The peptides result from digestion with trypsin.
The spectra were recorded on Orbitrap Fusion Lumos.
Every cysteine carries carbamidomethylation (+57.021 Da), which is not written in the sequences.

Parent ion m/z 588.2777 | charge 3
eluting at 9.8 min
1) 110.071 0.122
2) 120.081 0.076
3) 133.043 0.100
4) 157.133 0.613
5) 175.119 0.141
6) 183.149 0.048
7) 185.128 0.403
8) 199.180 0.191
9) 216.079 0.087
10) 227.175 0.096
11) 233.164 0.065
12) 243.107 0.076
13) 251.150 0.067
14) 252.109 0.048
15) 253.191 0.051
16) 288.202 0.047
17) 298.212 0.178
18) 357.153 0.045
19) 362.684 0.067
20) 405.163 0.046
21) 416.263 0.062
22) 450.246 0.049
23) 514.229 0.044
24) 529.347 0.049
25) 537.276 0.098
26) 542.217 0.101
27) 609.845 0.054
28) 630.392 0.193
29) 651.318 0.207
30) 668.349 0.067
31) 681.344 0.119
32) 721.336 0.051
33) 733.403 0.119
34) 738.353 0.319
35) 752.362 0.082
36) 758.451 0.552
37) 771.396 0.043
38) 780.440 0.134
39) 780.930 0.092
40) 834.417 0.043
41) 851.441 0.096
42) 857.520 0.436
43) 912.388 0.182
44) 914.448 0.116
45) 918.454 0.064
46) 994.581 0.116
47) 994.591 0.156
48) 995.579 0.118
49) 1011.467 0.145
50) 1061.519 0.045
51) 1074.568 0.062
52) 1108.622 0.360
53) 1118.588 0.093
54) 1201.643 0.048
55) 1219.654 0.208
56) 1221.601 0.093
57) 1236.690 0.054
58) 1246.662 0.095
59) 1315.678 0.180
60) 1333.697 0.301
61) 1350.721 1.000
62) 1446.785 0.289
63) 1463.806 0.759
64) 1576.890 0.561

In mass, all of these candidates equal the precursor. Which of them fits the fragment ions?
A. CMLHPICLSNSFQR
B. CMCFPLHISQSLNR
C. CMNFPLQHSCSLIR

Choice A (CMLHPICLSNSFQR).

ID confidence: near certain, 99%
Annotated peaks:
mz,ion
175.12,y1
450.25,y3
537.28,y4
651.32,y5
738.35,y6
851.44,y7
1011.47,y8
1221.60,y10
405.16,b3
542.22,b4
752.36,b6
912.39,b7
721.34,y6-NH3
834.42,y7-NH3
133.04,a1
514.23,a4
110.07,Imm-H
120.08,Imm-F
Probable second peptide in the scan: ALLLNQNHVQTLQLR (3+), giving b2 185.13, y2 288.20, b3 298.21, y3 416.26, y4 529.35, y5 630.39, y6 758.45, y7 857.52, y8 994.58, y9 1108.62, y11 1350.72, y12 1463.81, y13 1576.89